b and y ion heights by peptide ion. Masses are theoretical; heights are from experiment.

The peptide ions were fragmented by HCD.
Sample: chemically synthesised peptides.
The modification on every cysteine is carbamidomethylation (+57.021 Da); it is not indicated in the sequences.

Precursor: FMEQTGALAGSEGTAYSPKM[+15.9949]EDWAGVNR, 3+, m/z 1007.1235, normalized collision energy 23
279.116, 28 = b(2)
408.159, 27 = b(3)
536.217, 28 = b(4)
637.265, 24 = b(5)
659.814, 9 = y(11)++
702.368, 17 = y(6)
703.330, 14 = y(12)++
765.324, 22 = b(7)
820.380, 10 = y(14)++
878.408, 28 = b(8)
899.415, 11 = y(16)++
949.445, 23 = b(9)
963.936, 15 = y(17)++
963.949, 15 = b(19)++
1035.963, 100 = y(19)++
1037.466, 28 = b(20)++
1071.481, 94 = y(20)++
1128.024, 65 = y(21)++
1163.542, 15 = y(22)++
1192.053, 51 = y(23)++
1242.577, 47 = y(24)++
1306.606, 19 = y(25)++
1318.621, 15 = y(11)

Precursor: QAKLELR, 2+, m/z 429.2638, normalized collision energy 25
175.119, 35 = y(1)
200.103, 14 = b(2)
288.203, 100 = y(2)
329.716, 44 = y(5)++
365.235, 18 = y(6)++
417.246, 61 = y(3)
530.330, 68 = y(4)
570.325, 15 = b(5)
658.425, 85 = y(5)
729.462, 17 = y(6)

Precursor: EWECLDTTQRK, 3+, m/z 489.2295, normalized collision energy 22
147.113, 1 = y(1)
266.664, 1 = y(4)++
303.214, 1 = y(2)
316.129, 1 = b(2)
317.188, 6 = y(5)++
374.701, 17 = y(6)++
431.243, 25 = y(7)++
511.258, 89 = y(8)++
532.320, 1 = y(4)
575.780, 100 = y(9)++
605.202, 1 = b(4)
633.368, 2 = y(5)
660.288, 1 = b(10)++
668.819, 3 = y(10)++
748.395, 2 = y(6)
833.313, 1 = b(6)
861.479, 1 = y(7)

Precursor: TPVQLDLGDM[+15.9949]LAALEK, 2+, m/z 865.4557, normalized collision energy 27
147.113, 19 = y(1)
199.108, 32 = b(2)
276.155, 33 = y(2)
298.176, 51 = b(3)
389.239, 32 = y(3)
426.235, 81 = b(4)
460.277, 36 = y(4)
531.314, 19 = y(5)
539.319, 49 = b(5)
644.398, 8 = y(6)
654.346, 45 = b(6)
716.871, 16 = y(13)++
766.405, 11 = y(14)++
767.430, 26 = b(7)
791.433, 17 = y(7)
814.932, 47 = y(15)++
824.451, 14 = b(8)
906.460, 14 = y(8)
939.478, 13 = b(9)
963.482, 95 = y(9)
1076.566, 51 = y(10)
1086.514, 11 = b(10)
1191.593, 100 = y(11)
1199.598, 8 = b(11)
1270.635, 10 = b(12)
1304.677, 86 = y(12)
1341.672, 15 = b(13)
1432.735, 44 = y(13)
1454.756, 7 = b(14)
1531.804, 22 = y(14)
1583.799, 6 = b(15)

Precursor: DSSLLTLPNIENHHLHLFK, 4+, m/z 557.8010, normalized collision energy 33
147.113, 11 = y(1)
203.066, 11 = b(2)
290.098, 7 = b(3)
294.181, 22 = y(2)
397.737, 3 = y(6)++
403.182, 7 = b(4)
407.265, 14 = y(3)
466.267, 5 = y(7)++
500.269, 29 = y(12)+++
516.266, 5 = b(5)
523.288, 5 = y(8)++
537.963, 5 = y(13)+++
544.324, 16 = y(4)
587.809, 5 = y(9)++
617.314, 5 = b(6)
644.352, 16 = y(10)++
657.408, 10 = y(5)
701.373, 21 = y(11)++
749.899, 100 = y(12)++
794.467, 13 = y(6)
806.441, 10 = y(13)++
856.965, 8 = y(14)++
913.507, 5 = y(15)++
931.526, 6 = y(7)
1045.569, 7 = y(8)
1174.612, 7 = y(9)
1287.696, 2 = y(10)
1498.791, 1 = y(12)

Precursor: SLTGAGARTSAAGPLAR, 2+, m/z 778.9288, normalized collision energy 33
175.119, 100 = y(1)
201.123, 39 = b(2)
246.156, 12 = y(2)
302.171, 10 = b(3)
359.193, 8 = b(4)
430.230, 8 = b(5)
456.293, 8 = y(4)
513.314, 35 = y(5)
564.318, 12 = y(12)++
584.352, 17 = y(6)
599.836, 10 = y(13)++
628.347, 11 = y(14)++
655.389, 9 = y(7)
678.871, 7 = y(15)++
714.389, 19 = b(8)
735.413, 8 = y(16)++
742.421, 38 = y(8)
843.468, 56 = y(9)
902.469, 8 = b(10)
973.506, 12 = b(11)
1044.543, 22 = b(12)
1101.565, 61 = b(13)
1311.702, 23 = b(15)
1382.739, 44 = b(16)

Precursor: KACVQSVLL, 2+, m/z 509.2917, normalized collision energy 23
132.102, 25 = y(1)
200.139, 2 = b(2)
245.186, 49 = y(2)
294.152, 1 = b(5)++
337.668, 5 = b(6)++
344.254, 1 = y(3)
360.170, 1 = b(3)
387.202, 15 = b(7)++
431.286, 1 = y(4)
443.744, 10 = b(8)++
459.238, 3 = b(4)
559.345, 1 = y(5)
587.297, 5 = b(5)
658.413, 1 = y(6)
674.329, 16 = b(6)
773.397, 100 = b(7)
818.444, 1 = y(7)
886.482, 44 = b(8)

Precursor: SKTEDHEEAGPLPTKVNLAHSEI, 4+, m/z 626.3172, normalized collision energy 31
132.102, 13 = y(1)
159.095, 39 = b(3)++
216.134, 47 = b(2)
348.177, 7 = y(3)
349.659, 18 = b(6)++
414.180, 18 = b(7)++
446.225, 6 = b(4)
473.605, 10 = y(13)+++
478.701, 25 = b(8)++
485.235, 32 = y(4)
505.785, 11 = y(9)++
514.220, 17 = b(9)++
542.731, 49 = b(10)++
573.956, 8 = b(16)+++
591.257, 39 = b(11)++
604.835, 73 = y(11)++
647.799, 53 = b(12)++
648.006, 9 = y(18)+++
673.344, 16 = b(19)+++
686.348, 11 = y(19)+++
698.310, 16 = b(6)
709.904, 10 = y(13)++
738.414, 23 = y(14)++
746.849, 6 = b(14)++
748.041, 8 = b(21)+++
763.045, 100 = y(21)+++
773.933, 22 = y(15)++
783.400, 30 = y(7)
838.454, 14 = y(16)++
882.468, 29 = y(8)
902.976, 17 = y(17)++
1009.513, 16 = b(19)++
1010.563, 14 = y(9)
1027.433, 11 = b(9)
1084.454, 21 = b(10)
1111.611, 10 = y(10)
1208.663, 27 = y(11)
1294.591, 17 = b(12)